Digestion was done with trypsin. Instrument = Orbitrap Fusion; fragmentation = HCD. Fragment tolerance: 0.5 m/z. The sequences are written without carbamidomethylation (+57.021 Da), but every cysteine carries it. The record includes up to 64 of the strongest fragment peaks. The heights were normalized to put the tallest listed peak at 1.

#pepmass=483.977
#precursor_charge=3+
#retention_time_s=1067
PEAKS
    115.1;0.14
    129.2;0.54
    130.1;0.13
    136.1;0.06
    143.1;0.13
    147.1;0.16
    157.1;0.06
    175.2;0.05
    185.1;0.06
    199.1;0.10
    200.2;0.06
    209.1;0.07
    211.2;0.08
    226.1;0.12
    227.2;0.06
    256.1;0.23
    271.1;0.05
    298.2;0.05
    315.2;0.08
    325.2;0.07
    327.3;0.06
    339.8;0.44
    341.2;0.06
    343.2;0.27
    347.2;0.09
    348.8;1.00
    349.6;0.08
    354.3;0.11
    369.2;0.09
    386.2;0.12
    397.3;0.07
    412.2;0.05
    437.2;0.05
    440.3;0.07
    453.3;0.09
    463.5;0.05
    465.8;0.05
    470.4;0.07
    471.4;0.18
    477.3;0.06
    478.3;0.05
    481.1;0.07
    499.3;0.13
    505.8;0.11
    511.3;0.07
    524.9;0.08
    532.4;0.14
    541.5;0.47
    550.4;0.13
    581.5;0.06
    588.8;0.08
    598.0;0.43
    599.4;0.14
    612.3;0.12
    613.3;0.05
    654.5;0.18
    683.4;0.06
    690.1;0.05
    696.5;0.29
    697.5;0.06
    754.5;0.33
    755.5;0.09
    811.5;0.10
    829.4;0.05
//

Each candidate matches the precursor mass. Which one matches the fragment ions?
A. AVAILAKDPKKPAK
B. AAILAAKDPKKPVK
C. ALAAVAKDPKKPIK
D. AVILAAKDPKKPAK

Answer B: AAILAAKDPKKPVK.

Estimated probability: 99%
Fragment matches:
147.1: y1
343.2: y3
471.4: y4
599.4: y5
696.5: y6
348.8: y6(2+)
811.5: y7
470.4: y8(2+)
505.8: y9(2+)
541.5: y10(2+)
598.0: y11(2+)
654.5: y12(2+)
690.1: y13(2+)
143.1: b2
256.1: b3
440.3: b5
511.3: b6
754.5: b8
129.2: y1-H2O
325.2: y3-H2O
453.3: y4-H2O
581.5: y5-H2O
532.4: y10-H2O(2+)
115.1: a2
697.5: y6 M+1
755.5: b8 M+1